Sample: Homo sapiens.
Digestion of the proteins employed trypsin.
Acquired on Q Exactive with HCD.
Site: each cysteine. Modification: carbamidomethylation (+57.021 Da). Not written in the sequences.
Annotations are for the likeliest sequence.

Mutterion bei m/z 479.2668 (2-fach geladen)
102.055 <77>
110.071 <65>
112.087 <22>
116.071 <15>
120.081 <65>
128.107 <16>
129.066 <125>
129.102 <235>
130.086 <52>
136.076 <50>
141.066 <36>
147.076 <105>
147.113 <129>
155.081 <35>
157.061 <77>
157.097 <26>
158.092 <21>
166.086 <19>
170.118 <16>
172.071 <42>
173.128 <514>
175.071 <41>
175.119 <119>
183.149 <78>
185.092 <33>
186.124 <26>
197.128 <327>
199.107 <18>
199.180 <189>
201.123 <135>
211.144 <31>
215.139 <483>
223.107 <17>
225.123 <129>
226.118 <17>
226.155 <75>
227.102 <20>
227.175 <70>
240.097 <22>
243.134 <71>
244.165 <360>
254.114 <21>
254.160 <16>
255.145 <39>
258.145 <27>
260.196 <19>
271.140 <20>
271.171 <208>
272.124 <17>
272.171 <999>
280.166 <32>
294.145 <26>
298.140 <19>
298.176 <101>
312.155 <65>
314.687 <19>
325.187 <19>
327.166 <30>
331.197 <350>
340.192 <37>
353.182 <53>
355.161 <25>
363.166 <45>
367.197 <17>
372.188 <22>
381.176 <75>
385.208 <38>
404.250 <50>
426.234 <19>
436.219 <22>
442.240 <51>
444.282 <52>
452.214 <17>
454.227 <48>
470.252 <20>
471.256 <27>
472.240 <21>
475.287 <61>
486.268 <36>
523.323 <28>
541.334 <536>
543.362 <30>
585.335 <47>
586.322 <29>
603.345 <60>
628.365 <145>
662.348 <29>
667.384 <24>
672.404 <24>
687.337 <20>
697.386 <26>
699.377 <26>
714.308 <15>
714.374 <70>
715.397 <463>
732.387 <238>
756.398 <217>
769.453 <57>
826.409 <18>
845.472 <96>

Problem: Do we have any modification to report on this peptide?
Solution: Modifications to report: none.

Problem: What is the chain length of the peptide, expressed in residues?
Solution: A total of 9 residues.

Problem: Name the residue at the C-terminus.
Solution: K (lysine).

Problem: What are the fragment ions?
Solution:
| m/z | ion |
|---|---|
| 147.113 | y(1) +K |
| 244.165 | y(2) +P |
| 331.197 | y(3) +S |
| 444.282 | y(4) +I |
| 541.334 | y(5) +P |
| 271.171 | y(5)^2 |
| 628.365 | y(6) +S |
| 314.687 | y(6)^2 |
| 715.397 | y(7) +S |
| 243.134 | b(2) +EL |
| 129.102 | y(1)-18 |
| 130.086 | y(1)-17 |
| 226.155 | y(2)-18 |
| 523.323 | y(5)-18 |
| 697.386 | y(7)-18 |
| 225.123 | b(2)-18 |
| 312.155 | b(3)-18 |
| 102.055 | a(1) |
| 215.139 | a(2) |
| 254.114 | int SSP-18 |
| 272.124 | int SSP |
| 280.166 | int SPI-18 |
| 298.176 | int SPI |
| 385.208 | int LSSP |

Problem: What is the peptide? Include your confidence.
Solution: {"ELSSPISPK": "secure, 99%"}
Probable co-eluting peptide: LLEQAGSLK (2+, m/z 479.78): b(2) 227.175, y(2) 260.196, y(4) 404.250, y(5) 475.287, y(6) 603.345, y(7) 732.387, y(8) 845.472